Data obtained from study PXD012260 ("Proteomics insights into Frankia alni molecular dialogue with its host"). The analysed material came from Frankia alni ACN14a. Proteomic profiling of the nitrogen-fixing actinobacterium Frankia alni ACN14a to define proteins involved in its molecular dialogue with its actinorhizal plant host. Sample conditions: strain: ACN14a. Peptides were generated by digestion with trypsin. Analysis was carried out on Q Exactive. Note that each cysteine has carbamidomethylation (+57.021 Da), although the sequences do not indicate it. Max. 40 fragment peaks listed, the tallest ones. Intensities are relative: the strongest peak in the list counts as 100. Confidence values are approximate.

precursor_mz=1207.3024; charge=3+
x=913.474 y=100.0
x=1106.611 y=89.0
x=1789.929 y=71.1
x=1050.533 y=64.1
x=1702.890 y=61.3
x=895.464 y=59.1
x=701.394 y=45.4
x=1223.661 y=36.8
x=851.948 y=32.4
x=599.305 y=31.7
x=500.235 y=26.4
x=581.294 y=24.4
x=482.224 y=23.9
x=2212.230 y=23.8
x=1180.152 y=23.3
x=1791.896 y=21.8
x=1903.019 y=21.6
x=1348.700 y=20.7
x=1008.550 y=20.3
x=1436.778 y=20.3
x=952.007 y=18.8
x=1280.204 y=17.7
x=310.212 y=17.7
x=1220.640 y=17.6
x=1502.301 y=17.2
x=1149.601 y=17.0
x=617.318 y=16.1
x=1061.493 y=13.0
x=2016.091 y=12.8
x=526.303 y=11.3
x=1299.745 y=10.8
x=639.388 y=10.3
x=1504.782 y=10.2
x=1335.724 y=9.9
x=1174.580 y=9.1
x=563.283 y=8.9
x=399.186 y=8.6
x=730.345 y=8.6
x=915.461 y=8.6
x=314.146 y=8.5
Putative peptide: DLSTTVMGQQISFPVLISPTGVQAVHPDGEVAVAR
Assignment confidence: firm
PTMs: none | Chemical formula: C159H259N43O51S | Protein: FMN-dependent alpha-hydroxy acid dehydrogenase (FRAAL3579, Q0RJT8) | Organism: Frankia alni | Residues whose order the peaks leave open: D1-V6, G8-Q10, P14-V15, P19-T20, G21-V22, P27-D28, G29-R35
Assigned peaks:
x=913.474 y=100.0 "y9"
x=1106.611 y=89.0 "y22^2"
x=1789.929 y=71.1 "y18"
x=1050.533 y=64.1 "y10"
x=1702.890 y=61.3 "y17"
x=895.464 y=59.1 "y18^2"
x=701.394 y=45.4 "y7"
x=1223.661 y=36.8 "y24^2"
x=851.948 y=32.4 "y17^2"
x=599.305 y=31.7 "b6-18"
x=500.235 y=26.4 "b5-18"
x=581.294 y=24.4 "unknown"
x=482.224 y=23.9 "unknown"
x=2212.230 y=23.8 "y22"
x=1180.152 y=23.3 "y23^2"
x=1791.896 y=21.8 "unknown"
x=1903.019 y=21.6 "y19"
x=1348.700 y=20.7 "y13"
x=1008.550 y=20.3 "y20^2"
x=1436.778 y=20.3 "y28^2"
x=952.007 y=18.8 "y19^2"
x=1280.204 y=17.7 "y25^2"
x=310.212 y=17.7 "int. PVL"
x=1220.640 y=17.6 "y12"
x=1502.301 y=17.2 "y29^2"
x=1149.601 y=17.0 "y11"
x=617.318 y=16.1 "b6"
x=1061.493 y=13.0 "b10"
x=2016.091 y=12.8 "y20"
x=526.303 y=11.3 "unknown"
x=1299.745 y=10.8 "unknown"
x=639.388 y=10.3 "unknown"
x=1504.782 y=10.2 "y15"
x=1335.724 y=9.9 "y26-17^2"
x=1174.580 y=9.1 "b11"
x=563.283 y=8.9 "unknown"
x=399.186 y=8.6 "b4-18"
x=730.345 y=8.6 "b7-18"
x=915.461 y=8.6 "unknown"
x=314.146 y=8.5 "int. GQQ"